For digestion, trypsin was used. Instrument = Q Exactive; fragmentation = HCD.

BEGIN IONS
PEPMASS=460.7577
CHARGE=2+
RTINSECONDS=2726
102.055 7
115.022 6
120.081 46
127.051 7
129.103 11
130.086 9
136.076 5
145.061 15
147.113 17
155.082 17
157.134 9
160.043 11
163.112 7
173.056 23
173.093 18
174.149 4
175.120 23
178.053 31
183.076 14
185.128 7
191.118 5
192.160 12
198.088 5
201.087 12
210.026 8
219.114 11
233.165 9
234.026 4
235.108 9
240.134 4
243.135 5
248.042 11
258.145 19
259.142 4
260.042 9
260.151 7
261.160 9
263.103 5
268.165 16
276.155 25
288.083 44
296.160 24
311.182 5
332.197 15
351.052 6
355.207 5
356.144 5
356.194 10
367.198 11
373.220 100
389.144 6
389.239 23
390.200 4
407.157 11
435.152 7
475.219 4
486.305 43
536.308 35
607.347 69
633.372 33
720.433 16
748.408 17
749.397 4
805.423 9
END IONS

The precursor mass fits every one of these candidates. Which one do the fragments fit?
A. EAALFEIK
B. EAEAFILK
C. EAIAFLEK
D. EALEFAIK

Candidate C. How many b and y ions does each candidate match? 5 for A, 3 for B, 7 for C and 4 for D.

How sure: near certain, 99%
Explained peaks:
mz,ion
147.113,y1
276.155,y2
389.239,y3
536.308,y4
607.347,y5
720.433,y6
201.087,b2
129.103,y1-18
130.086,y1-17
258.145,y2-18
183.076,b2-18
296.160,b3-18
367.198,b4-18
102.055,a1
173.093,a2
332.197,IAF internal
390.200,FLE internal
120.081,immonium F